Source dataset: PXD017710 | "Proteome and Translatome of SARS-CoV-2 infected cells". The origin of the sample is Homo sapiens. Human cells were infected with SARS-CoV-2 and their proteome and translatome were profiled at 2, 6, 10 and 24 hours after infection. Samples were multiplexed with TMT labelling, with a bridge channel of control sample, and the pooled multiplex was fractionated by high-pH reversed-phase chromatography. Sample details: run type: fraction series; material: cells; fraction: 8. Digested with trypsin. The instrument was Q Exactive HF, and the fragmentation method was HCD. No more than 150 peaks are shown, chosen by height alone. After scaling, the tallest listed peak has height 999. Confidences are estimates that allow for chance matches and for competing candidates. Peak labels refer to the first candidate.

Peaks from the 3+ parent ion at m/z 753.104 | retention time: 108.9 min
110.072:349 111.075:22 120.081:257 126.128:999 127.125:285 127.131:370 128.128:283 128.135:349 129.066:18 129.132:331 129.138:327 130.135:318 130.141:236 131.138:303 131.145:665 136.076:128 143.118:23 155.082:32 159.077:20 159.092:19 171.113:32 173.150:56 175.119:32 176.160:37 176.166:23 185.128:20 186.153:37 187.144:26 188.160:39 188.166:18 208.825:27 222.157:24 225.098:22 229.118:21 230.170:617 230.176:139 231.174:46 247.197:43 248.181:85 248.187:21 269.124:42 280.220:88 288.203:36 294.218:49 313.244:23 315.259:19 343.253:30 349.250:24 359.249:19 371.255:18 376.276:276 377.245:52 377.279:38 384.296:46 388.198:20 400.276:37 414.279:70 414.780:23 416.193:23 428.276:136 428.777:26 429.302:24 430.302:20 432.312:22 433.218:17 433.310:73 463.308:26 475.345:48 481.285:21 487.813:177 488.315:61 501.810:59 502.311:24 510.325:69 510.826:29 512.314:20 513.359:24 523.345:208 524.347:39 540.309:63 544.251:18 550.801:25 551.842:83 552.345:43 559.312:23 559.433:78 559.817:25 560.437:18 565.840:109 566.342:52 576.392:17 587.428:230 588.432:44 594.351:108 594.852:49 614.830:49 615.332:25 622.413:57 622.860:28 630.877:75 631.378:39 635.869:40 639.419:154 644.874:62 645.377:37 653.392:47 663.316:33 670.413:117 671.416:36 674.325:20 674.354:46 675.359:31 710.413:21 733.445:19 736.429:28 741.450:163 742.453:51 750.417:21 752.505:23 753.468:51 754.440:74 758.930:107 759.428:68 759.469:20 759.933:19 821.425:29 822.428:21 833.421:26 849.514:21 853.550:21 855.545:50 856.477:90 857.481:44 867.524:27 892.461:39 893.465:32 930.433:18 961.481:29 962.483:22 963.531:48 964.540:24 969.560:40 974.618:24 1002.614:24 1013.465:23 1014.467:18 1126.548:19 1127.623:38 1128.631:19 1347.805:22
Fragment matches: y1+ 376.28, y2+ 523.35, y3+ 670.41, y4+ 741.45, y5+ 856.48, y6+ 969.56, y8+ 1127.62, b1+ 587.43, b1++ 294.22, b3++ 371.26, b4+ 855.55, b4++ 428.28, b5+ 1002.61, b5++ 501.81, b6++ 565.84, b7++ 594.35, b8++ 644.87, b10++ 758.93, y1-NH3+ 359.25, y3-NH3+ 653.39, b8-H2O++ 635.87, b10-NH3++ 750.42, a1+ 559.43, a5+ 974.62, internal-PGN 269.12, internal-PGNF 416.19, internal-PGNFQ 544.25, Imm-F 120.08, intact tag 230.17, reporter ion 126.13, reporter ion 127.13, reporter ion 127.13, reporter ion 128.13, reporter ion 128.14, reporter ion 129.13, reporter ion 129.14, reporter ion 130.14, reporter ion 130.14, reporter ion 131.14, reporter ion 131.15, intact tag M+1 231.17, y1+ M+1 377.28, b4++ M+1 428.78, b5++ M+1 502.31, y2+ M+1 524.35, a1+ M+1 560.44, b6++ M+1 566.34, b1+ M+1 588.43, b7++ M+1 594.85, b8++ M+1 645.38, y3+ M+1 671.42, y4+ M+1 742.45, b10++ M+1 759.43, b10++ M+2 759.93, y5+ M+1 857.48, y8+ M+1 1128.63
Assignment: (+229.16)-K(+229.16)PGNFQGTLDAFFK(+229.16), 0.99
Molecular formula: C98[13C]12H168N21[15N]3O26; Calculated mass: 2256.2875 Da; Explained intensity: 68%; Protein's organism: Homo sapiens; Precursor neutral mass: 2256.290 Da